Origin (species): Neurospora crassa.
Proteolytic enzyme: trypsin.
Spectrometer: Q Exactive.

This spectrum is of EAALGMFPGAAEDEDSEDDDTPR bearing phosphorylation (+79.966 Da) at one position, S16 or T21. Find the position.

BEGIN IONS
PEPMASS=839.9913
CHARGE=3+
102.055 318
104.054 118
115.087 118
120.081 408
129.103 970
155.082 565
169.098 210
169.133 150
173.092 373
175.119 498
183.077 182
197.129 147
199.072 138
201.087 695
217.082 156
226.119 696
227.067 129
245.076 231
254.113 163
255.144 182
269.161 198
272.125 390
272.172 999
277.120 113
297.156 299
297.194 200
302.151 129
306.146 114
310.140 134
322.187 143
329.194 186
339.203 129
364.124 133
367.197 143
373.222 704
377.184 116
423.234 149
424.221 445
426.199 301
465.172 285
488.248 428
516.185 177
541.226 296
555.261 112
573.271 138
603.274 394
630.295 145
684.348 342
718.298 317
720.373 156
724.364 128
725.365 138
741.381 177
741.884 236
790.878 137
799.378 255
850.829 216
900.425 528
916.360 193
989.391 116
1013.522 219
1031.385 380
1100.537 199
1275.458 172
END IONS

EAALGMFPGAAEDEDS(ph)EDDDTPR, with S16 as the site. The signal assigned to y3 at 373.222, y4 at 488.248 and y5 at 603.274 is compatible with S16 and not with T21.

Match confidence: high
Interpreted peaks: 272.17 y2; 373.22 y3; 226.12 int. PGA; 201.09 b2; 155.08 int. PG; 175.12 y1; 424.22 b5-H2O; 488.25 y4; 120.08 Imm-F; 603.27 y5; 272.13 b3; 1031.39 y9-H3PO4; 173.09 a2; 102.06 a1; 718.30 y6; 426.20 int. PGAAE; 297.16 int. PGAA; 541.23 int. PGAAED; 799.38 b8-H2O; 245.08 int. ED; 850.83 y16-H3PO4++; 916.36 y8-H3PO4; 255.14 y2-NH3; 183.08 b2-H2O; 1275.46 y11-H3PO4; 254.11 b3-H2O; 217.08 int. DT; 367.20 b4-H2O; 199.07 int. DT-H2O; 573.27 b6; 227.07 int. ED-H2O; 302.15 int. LGM; 104.05 Imm-M; 555.26 b6-H2O